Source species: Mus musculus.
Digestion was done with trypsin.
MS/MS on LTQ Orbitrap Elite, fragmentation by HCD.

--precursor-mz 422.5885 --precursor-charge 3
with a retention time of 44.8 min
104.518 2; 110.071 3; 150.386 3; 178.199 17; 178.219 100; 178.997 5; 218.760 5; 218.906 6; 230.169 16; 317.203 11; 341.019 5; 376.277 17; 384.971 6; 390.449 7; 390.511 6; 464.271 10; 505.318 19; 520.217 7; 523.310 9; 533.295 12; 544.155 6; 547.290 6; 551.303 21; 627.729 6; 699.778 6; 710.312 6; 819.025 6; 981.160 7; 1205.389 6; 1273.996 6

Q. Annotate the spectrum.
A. 376.277 (y1), 505.318 (y2), 317.203 (b1), 464.271 (b2), 551.303 (b3), 533.295 (b3-H2O), 523.310 (a3), 230.169 (whole tag)

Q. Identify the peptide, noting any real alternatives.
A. (+229.16)-SFSPLEK(+229.16) (high)

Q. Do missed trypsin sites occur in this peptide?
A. No.

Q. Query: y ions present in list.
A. y1 and y2.

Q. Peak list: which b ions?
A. b1, b2 and b3.